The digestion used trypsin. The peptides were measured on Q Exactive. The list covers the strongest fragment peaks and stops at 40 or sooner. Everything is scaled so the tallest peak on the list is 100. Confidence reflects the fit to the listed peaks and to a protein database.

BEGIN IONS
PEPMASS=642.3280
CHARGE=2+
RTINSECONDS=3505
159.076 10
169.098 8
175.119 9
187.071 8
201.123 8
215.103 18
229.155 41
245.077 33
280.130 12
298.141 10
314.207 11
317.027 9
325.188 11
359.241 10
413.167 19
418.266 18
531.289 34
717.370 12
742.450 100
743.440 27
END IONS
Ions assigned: 280.130 = b3-H2O | 298.141 = b3 | 325.188 = internal PVQ | 413.167 = b4 | 418.266 = y4 | 742.450 = y7
Peptide candidates:
* (-17.03)-QSVDEPVQTGLK, good
Modified residues: cyclisation to pyroglutamate on the N-terminus
Formula: C55H90N14O21
Mass error: +0.7 ppm
Share of listed intensity explained: 42%
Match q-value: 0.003
Measured neutral mass: 1282.641 Da